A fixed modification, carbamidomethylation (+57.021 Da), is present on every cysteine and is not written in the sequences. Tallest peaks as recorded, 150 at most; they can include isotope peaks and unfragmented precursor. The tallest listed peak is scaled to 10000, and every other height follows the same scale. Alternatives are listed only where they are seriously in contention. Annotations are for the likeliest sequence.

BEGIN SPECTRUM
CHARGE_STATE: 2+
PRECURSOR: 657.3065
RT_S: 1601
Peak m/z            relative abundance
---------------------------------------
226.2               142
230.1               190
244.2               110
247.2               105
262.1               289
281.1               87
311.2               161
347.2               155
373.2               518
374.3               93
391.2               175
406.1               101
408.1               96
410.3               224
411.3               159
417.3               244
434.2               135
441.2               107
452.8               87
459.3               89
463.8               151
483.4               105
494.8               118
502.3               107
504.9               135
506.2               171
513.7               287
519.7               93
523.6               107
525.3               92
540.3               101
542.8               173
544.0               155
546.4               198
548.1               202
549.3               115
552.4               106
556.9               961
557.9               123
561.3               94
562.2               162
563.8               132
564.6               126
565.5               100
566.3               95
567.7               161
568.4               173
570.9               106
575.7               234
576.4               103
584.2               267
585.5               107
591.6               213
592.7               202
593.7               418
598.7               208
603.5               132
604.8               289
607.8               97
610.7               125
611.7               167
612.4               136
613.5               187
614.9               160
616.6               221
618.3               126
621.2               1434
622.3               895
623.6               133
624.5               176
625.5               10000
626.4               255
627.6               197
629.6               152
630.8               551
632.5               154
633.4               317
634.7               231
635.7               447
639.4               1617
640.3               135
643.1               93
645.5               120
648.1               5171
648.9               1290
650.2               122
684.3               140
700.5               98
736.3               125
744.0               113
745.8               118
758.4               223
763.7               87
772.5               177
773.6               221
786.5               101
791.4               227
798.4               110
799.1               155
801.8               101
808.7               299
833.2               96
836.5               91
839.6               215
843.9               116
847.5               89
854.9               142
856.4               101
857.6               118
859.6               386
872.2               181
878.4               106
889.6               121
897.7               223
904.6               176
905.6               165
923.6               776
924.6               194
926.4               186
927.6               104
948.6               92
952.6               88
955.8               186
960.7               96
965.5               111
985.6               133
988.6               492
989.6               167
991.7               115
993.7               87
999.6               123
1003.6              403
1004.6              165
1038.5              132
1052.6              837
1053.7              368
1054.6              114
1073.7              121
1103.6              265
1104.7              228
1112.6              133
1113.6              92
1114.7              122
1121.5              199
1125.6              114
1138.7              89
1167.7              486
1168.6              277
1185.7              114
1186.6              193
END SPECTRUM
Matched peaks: 648.1 parent-H2O++, 1052.6 b8, 923.6 b7, 373.2 y3-H2O, 1167.7 b9, 1003.6 y8, 1053.7 b8 13C, 808.7 b6, 262.1 y2, 1168.6 b9 13C, 410.3 b3, 773.6 y6-H2O, 924.6 b7 13C, 1004.6 y8 13C, 374.3 y3-H2O 13C
Best hit: YM[Oxidation]VIREDEDK 99%
Modifications: oxidation on M2; Molecular formula: C55H88N14O21S; Precursor mass error: +1.2 ppm; Share of listed intensity explained: 22%; Bonds covered: 6 of 9; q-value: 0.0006; Protein match: Small ribosomal subunit protein bS6 (rpsF, A6QE47); Position in protein: 89-98; Precursor neutral mass: 1312.598 Da

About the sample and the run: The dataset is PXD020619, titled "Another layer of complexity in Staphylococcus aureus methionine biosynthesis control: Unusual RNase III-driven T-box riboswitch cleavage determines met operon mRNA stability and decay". Sample from Staphylococcus aureus subsp. aureus str. Newman. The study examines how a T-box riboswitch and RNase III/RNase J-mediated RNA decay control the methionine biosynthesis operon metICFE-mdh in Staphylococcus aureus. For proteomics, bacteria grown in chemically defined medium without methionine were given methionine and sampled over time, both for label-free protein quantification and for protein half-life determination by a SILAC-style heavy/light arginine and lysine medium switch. Enzyme: trypsin. Fragmentation was carried out by CID. Fragment masses are of low resolution, good to about 0.5 m/z.